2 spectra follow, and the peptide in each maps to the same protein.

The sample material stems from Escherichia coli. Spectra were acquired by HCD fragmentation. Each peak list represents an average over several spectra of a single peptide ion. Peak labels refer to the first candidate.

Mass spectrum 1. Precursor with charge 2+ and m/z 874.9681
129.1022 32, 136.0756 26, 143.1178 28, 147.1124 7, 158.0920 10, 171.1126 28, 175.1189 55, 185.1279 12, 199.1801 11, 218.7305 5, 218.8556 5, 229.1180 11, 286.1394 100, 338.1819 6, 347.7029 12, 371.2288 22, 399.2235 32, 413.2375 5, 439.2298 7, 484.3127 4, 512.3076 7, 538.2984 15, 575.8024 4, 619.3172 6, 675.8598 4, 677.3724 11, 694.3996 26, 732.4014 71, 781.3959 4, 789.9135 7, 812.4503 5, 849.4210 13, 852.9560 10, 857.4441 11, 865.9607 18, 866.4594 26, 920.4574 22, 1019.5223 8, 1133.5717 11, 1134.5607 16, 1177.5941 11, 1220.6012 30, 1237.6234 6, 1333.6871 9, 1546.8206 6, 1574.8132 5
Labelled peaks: 175.1189 = y(1), 338.1819 = y(2), 439.2298 = y(3), 538.2984 = y(4), 694.3996 = y(5), 575.8024 = y(10)^2, 1237.6234 = y(11), 619.3172 = y(11)^2, 675.8598 = y(12)^2, 732.4014 = y(13)^2, 789.9135 = y(14)^2, 171.1126 = b(2), 286.1394 = b(3), 399.2235 = b(4), 512.3076 = b(5), 812.4503 = b(8), 1574.8132 = b(15), 158.0920 = y(1)-NH3, 677.3724 = y(5)-NH3, 849.4210 = y(7)-NH3, 920.4574 = y(8)-NH3, 1019.5223 = y(9)-NH3, 1133.5717 = y(10)-NH3, 1220.6012 = y(11)-NH3, 1333.6871 = y(12)-NH3, 781.3959 = y(14)-NH3^2, 143.1178 = a(2), 371.2288 = a(4), 484.3127 = a(5), 1546.8206 = a(15), 865.9607 = precursor-H2O^2, 229.1180 = internal DL, 136.0756 = immonium Y, 866.4594 = precursor-H2O^2+i
ID: AVDLISNVAGDRVTYR [firm]

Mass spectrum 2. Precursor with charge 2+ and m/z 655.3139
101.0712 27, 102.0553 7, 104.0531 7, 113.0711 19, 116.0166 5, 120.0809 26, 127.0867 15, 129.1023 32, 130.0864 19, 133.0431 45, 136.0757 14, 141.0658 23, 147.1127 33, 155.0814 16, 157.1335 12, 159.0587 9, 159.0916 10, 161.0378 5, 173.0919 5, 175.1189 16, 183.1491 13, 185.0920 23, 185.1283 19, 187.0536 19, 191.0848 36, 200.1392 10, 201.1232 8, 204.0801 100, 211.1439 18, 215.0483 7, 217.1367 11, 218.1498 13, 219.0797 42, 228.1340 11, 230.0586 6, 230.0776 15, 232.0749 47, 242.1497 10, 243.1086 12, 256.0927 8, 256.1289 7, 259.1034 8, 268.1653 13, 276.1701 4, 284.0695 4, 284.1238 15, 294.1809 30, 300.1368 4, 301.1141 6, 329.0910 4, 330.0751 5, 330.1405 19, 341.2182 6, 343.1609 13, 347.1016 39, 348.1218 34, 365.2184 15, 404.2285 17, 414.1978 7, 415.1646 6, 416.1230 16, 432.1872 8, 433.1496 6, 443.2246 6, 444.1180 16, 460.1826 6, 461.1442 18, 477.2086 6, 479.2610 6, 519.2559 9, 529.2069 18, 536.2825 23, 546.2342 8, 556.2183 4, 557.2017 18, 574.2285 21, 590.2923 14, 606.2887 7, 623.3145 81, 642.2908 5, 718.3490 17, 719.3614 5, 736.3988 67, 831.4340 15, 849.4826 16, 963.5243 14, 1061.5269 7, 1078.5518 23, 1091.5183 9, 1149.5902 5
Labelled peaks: 147.1127 = y(1), 294.1809 = y(2), 365.2184 = y(3), 479.2610 = y(4), 536.2825 = y(5), 623.3145 = y(6), 736.3988 = y(7), 849.4826 = y(8), 963.5243 = y(9), 1078.5518 = y(10), 1149.5902 = y(11), 232.0749 = b(2), 347.1016 = b(3), 461.1442 = b(4), 574.2285 = b(5), 129.1023 = y(1)-H2O, 130.0864 = y(1)-NH3, 276.1701 = y(2)-H2O, 519.2559 = y(5)-NH3, 606.2887 = y(6)-NH3, 1061.5269 = y(10)-NH3, 329.0910 = b(3)-H2O, 444.1180 = b(4)-NH3, 556.2183 = b(5)-H2O, 557.2017 = b(5)-NH3, 133.0431 = a(1), 204.0801 = a(2), 433.1496 = a(4), 546.2342 = a(5), 200.1392 = internal NL-CO, 201.1232 = internal IS, 228.1340 = internal NL, 230.0776 = internal DN, 243.1086 = internal GNA, 259.1034 = internal SGN, 301.1141 = internal ADN, 330.1405 = internal SGNA, 341.2182 = internal NLI, 343.1609 = internal DNL, 414.1978 = internal ADNL, 120.0809 = immonium F
ID: C[Carbamidomethyl]ADNLISGNAFK [firm]

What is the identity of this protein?
Peptidase B (pepB, P37095).

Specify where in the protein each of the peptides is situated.
AVDLISNVAGDRVTYR (130-145), CADNLISGNAFK (247-258).

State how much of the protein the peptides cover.
Sequence coverage is 7% (28 of 427 residues).